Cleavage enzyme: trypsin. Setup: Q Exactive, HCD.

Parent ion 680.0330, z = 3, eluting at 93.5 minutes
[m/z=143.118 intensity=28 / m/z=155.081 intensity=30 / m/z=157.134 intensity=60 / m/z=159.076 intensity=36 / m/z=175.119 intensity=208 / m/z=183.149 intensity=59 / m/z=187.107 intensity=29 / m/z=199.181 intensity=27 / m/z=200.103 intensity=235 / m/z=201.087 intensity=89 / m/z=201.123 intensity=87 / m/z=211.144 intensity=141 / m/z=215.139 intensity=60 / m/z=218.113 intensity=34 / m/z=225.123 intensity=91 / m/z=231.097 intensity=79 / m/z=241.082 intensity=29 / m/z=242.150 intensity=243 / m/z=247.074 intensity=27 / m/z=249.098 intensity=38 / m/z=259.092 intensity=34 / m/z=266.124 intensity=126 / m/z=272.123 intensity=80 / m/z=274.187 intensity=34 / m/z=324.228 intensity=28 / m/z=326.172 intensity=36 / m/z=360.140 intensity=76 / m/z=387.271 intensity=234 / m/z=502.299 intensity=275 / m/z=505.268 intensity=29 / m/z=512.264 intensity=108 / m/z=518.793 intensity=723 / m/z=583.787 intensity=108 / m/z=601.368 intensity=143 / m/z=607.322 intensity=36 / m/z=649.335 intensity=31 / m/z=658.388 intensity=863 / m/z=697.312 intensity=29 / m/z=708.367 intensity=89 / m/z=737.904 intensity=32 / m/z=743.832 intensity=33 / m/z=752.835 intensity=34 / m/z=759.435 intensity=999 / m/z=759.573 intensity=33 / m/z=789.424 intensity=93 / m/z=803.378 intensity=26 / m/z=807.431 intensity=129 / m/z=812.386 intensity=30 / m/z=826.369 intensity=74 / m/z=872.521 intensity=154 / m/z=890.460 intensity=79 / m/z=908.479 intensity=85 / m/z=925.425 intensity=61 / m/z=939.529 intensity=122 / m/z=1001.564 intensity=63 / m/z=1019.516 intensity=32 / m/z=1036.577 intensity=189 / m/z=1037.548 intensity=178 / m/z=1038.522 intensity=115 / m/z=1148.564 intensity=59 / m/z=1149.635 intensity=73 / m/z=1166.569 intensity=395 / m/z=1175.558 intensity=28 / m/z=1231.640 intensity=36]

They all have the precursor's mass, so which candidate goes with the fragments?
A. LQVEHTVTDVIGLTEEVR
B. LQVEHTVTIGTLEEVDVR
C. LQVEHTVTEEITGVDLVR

Option C. Matched b and y ions: 9 for A, 8 for B and 16 for C.

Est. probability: 99%
Fragment annotation: y1 at 175.119 | y2 at 274.187 | y3 at 387.271 | y4 at 502.299 | y5 at 601.368 | y6 at 658.388 | y7 at 759.435 | y8 at 872.521 | y9 at 1001.564 | b2 at 242.150 | b5 at 607.322 | b6 at 708.367 | b7 at 807.431 | b8 at 908.479 | b10 at 1166.569 | b10++ at 583.787 | b2-NH3 at 225.123 | b7-H2O at 789.424 | b9-H2O at 1019.516 | b10-H2O at 1148.564 | int TG at 159.076 | int TV at 201.123 | int IT at 215.139 | int TE at 231.097 | int EE-H2O at 241.082 | int EE at 259.092 | int GVD at 272.123 | int TEE at 360.140